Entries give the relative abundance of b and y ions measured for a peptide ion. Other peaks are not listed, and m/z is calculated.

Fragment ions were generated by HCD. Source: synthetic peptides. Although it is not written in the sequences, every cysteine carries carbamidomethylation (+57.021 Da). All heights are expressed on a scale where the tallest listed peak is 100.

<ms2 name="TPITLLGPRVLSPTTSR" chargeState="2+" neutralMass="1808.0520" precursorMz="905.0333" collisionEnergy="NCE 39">
<masses>175.119 199.108 262.151 312.192 363.199 413.239 526.324 561.299 585.833 642.375 648.331 698.917 761.415 854.509 860.484 1248.767</masses>
<heights>100.0 50.0 15.7 57.1 7.1 37.1 10.0 17.1 7.1 8.6 17.1 8.6 15.7 7.1 11.4 11.4</heights>
<label>"y1" "b2" "y2" "b3" "y3" "b4" "b5" "y5" "y11++" "y12++" "y6" "y13++" "y7" "y16++" "y8" "b12"</label>
</ms2>

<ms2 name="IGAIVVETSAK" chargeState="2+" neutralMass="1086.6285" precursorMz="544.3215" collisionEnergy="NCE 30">
<masses>147.113 171.113 218.150 242.150 305.182 355.234 367.208 406.230 423.750 454.302 535.272 634.341 733.409 846.493 917.530 974.552</masses>
<heights>2.0 40.0 2.0 66.0 5.0 15.0 2.0 11.0 2.0 5.0 18.0 61.0 100.0 29.0 19.0 55.0</heights>
<label>"y1" "b2" "y2" "b3" "y3" "b4" "y7++" "y4" "y8++" "b5" "y5" "y6" "y7" "y8" "y9" "y10"</label>
</ms2>

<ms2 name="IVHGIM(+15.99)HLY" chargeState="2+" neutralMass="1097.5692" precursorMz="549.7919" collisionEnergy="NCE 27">
<masses>182.081 213.160 295.165 350.219 402.713 443.716 459.255 493.250 579.260 667.360 692.344 749.365 804.419 886.424</masses>
<heights>39.0 8.0 9.0 19.0 39.0 100.0 47.0 18.0 3.0 5.0 3.0 29.0 20.0 29.0</heights>
<label>"y1" "b2" "y2" "b3" "b7++" "y7++" "b8++" "y8++" "y4" "b6" "y5" "y6" "b7" "y7"</label>
</ms2>